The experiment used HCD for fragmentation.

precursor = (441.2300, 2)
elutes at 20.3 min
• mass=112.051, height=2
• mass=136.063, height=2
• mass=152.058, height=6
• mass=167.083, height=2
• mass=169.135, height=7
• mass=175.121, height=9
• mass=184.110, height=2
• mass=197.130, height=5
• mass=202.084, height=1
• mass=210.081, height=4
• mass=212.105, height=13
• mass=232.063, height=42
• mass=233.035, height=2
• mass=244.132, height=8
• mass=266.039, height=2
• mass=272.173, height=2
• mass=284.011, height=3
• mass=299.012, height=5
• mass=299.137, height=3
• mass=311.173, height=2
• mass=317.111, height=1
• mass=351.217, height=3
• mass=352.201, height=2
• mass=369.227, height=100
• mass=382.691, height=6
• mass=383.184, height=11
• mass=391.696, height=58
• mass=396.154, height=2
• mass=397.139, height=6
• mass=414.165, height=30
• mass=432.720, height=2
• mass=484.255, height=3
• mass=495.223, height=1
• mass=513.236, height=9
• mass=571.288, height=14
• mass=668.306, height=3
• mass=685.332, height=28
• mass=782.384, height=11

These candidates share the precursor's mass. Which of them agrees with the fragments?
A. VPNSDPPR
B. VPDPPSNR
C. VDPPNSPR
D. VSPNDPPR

VPNSDPPR, candidate A.

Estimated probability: 99%
Peak assignments:
- a2, 169.135
- y1, 175.121
- internal PN-CO, 184.110
- b2, 197.130
- internal NS, 202.084
- internal PN, 212.105
- y2, 272.173
- internal PNS, 299.137
- b3, 311.173
- internal NSD, 317.111
- y3-H2O, 351.217
- y3-NH3, 352.201
- y3, 369.227
- y7-H2O 2+, 382.691
- y7-NH3 2+, 383.184
- y7 2+, 391.696
- internal PNSD, 414.165
- prec-NH3 2+, 432.720
- y4, 484.255
- b5-H2O, 495.223
- b5, 513.236
- y5, 571.288
- y6-NH3, 668.306
- y6, 685.332
- y7, 782.384